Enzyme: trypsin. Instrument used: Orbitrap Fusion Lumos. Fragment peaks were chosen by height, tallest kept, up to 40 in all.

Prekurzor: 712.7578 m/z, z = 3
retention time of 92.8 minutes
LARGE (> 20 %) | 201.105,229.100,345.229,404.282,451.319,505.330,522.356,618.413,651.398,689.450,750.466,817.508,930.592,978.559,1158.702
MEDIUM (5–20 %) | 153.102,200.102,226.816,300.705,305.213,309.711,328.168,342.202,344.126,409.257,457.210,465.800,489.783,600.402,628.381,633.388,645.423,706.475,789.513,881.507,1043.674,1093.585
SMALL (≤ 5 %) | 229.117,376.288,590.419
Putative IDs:
  [+304.2071]-VTLAQLLDPMVEAK[+304.2071] (confident, 99%)
PTMs: a TMTpro tag on the N-terminus and a TMTpro tag on K14 | Molecular formula: C84[13C]14H168N18[15N]4O27S | Explained intensity: 87% | Bond coverage: 13 of 13 | Neutral mass: 2135.252 Da | Order taken from the database: none
Peaks accounted for:
817.51	b5
651.40	y3
618.41	b3
522.36	y2
689.45	b4
451.32	y1
750.47	y4
978.56	y6
229.10	int PM
1158.70	b8
930.59	b6
505.33	b2
404.28	b1
201.11	int PM-CO
328.17	int PMV
489.78	y6^2
881.51	y5
633.39	y3-H2O
1043.67	b7
457.21	int LDPM
1093.59	y7
344.13	int DPM
342.20	int LLD
200.10	int AQ
305.21	cleaved tag
600.40	b3-H2O
789.51	a5
376.29	a1
229.12	int LD
590.42	a3